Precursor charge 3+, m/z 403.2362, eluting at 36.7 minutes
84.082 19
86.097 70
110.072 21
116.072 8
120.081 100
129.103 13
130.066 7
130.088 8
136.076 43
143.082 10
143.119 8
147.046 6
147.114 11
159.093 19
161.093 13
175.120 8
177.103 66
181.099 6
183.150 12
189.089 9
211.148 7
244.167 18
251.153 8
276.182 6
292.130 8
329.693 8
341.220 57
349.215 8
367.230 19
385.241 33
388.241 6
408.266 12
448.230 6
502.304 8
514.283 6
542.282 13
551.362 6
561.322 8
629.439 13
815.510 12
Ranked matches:
1. GFSTWLK[Methyl]LNK	more likely than not
Identified fragments:
- 84.082: imm K-NH3
- 86.097: imm L/I
- 120.081: imm F
- 129.103: y1-H2O
- 130.088: y1-NH3
- 147.114: y1
- 159.093: imm W
- 161.093: int(ST-CO)
- 177.103: a2
- 189.089: int(ST)
- 292.130: b3
- 408.266: y6++
- 502.304: y8++
- 629.439: y5
- 815.510: y6

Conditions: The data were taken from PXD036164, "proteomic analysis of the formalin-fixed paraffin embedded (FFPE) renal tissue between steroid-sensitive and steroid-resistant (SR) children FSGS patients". The sample comes from Homo sapiens. Proteolysis was carried out with trypsin. The instrument in this experiment was Q Exactive HF; ions were fragmented by HCD.